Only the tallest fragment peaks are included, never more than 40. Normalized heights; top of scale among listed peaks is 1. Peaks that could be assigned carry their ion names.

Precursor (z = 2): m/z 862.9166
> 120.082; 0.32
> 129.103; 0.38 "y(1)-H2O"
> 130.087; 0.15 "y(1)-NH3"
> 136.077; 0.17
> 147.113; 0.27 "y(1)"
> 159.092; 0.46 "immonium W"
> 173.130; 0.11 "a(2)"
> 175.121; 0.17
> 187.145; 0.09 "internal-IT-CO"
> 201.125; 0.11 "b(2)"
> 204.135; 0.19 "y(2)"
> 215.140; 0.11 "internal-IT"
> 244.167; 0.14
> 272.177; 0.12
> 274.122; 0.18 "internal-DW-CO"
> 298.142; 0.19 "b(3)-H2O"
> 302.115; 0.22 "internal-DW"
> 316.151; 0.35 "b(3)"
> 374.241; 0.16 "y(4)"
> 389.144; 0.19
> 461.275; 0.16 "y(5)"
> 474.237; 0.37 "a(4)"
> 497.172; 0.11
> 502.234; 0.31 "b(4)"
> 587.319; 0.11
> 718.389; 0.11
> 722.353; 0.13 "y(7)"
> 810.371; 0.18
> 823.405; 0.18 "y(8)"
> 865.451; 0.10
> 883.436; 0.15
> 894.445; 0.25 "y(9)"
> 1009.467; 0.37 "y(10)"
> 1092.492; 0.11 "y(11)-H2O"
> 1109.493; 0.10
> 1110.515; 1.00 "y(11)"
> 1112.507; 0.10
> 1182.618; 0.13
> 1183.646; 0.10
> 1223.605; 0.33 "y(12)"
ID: LSDWITDATC(cam)TSGIGK
Match confidence: almost certain, 99%
Formula: C73H117N19O27S
Share of listed intensity explained: 73%
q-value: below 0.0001
Measured neutral mass: 1723.819 Da
Stretches of unproven order: L1-S2, C10-T11, G13-I14

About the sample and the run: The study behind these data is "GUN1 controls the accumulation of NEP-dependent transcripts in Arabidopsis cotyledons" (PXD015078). In terms of species, the sample is from Arabidopsis thaliana. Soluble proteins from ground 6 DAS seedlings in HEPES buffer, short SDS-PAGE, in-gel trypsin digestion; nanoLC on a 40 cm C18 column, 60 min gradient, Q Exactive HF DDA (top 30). Sample conditions: strain: Col-0; genotype: wild type; material: seedlings (cotyledons); treatment: lincomycin; time: 6 days after sowing; extract: soluble protein fraction. Protease for the digest: trypsin.